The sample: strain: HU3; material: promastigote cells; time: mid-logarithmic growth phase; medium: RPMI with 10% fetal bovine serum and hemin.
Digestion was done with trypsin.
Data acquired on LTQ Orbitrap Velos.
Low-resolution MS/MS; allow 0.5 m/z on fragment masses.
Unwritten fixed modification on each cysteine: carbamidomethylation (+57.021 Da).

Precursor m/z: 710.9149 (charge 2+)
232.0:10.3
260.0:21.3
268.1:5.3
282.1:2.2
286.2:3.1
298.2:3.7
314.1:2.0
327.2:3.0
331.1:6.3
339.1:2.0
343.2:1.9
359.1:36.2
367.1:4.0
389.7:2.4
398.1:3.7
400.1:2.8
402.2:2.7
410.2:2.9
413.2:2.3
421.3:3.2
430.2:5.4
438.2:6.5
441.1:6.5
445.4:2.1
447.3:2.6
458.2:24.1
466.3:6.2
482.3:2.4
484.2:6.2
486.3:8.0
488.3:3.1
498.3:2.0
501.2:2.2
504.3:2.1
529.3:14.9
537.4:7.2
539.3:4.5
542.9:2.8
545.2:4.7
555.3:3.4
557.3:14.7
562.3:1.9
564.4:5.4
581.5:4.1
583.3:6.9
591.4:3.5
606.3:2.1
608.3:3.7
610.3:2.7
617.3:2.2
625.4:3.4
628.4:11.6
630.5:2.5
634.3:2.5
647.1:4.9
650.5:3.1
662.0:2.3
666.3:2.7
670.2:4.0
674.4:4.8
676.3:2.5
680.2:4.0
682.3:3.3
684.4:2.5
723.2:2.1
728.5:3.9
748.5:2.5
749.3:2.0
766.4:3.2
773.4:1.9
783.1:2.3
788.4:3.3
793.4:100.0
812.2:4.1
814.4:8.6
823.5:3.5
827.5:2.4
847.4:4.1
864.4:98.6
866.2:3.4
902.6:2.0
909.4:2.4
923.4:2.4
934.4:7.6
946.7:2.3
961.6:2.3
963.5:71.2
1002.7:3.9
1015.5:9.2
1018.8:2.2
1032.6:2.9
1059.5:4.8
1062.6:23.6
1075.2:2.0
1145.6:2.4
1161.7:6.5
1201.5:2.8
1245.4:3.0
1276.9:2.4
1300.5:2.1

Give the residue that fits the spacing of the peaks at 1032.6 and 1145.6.
The step is 113.0; leucine or isoleucine (L/I) has residue mass 113.1 and matches it.

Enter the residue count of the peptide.
13 residues in total.

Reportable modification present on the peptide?
None to report.

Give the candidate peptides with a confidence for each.
  CVVVVAPAHVITR | secure

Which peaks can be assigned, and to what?
a(2) 232.0
b(2) 260.0
a(3) 331.1
b(3) 359.1
a(4) 430.2
b(4) 458.2
y(4) 488.3
a(5) 529.3
b(5)-H2O 539.3
b(5) 557.3
y(5)-NH3 608.3
b(6)-H2O 610.3
y(5) 625.4
b(6) 628.4
y(7) 793.4
y(8)-NH3 847.4
y(8) 864.4
y(9) 963.5
b(10)-NH3 1015.5
b(10) 1032.6
y(10) 1062.6
b(11) 1145.6
y(11) 1161.7

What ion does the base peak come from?
Assignment for m/z 793.4: y(7), i.e. the last 7 residues (PAHVITR), charge 1+.